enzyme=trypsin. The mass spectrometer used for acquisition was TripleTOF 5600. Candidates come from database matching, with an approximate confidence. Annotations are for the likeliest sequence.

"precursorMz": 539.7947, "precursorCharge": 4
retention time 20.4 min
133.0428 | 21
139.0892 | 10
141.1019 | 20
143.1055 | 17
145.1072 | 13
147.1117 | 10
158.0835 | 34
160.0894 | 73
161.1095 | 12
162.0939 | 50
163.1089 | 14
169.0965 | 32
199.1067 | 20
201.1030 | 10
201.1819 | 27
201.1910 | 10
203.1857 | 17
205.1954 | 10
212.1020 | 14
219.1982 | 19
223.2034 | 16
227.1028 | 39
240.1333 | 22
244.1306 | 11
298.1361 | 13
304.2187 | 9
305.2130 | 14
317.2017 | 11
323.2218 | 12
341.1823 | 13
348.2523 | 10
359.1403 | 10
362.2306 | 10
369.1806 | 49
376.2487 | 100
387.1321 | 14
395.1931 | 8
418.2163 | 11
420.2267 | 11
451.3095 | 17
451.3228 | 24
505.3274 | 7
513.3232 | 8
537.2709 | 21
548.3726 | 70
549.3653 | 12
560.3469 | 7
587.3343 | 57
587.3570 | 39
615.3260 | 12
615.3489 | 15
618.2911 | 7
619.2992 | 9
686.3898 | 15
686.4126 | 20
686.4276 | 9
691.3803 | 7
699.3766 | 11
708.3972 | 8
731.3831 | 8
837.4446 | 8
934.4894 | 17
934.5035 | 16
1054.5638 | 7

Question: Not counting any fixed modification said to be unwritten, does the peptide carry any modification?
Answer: Yes. The peptide carries the following: an iTRAQ 8-plex tag on the N-terminus, carbamidomethylation on C13 and an iTRAQ 8-plex tag on K15.

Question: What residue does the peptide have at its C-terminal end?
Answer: The residue is lysine (K).

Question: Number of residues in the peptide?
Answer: 15 residues in total.

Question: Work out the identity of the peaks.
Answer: 451.32 y1 | 548.37 y2 | 708.40 y3 | 837.44 y4 | 934.50 y5 | 376.25 b1 | 587.33 b3 | 686.41 b4 | 1054.56 b8 | 691.38 y3-17 | 348.25 a1 | 240.13 PAA internal | 387.13 PEC[+57.0215] internal | 395.19 EPAP internal | 133.04 imm. C(cam) | 305.21 intact tag

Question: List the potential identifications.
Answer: {"[+304.2054]-APNVPAAEPAPEC[+57.0215]PK[+304.2054]": "almost certain, 99%"}

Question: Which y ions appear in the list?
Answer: y1, y2, y3, y4 and y5.

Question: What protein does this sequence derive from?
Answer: Adenylate kinase 2, mitochondrial (AK2, A0ABI8AP21), residues 2 to 16.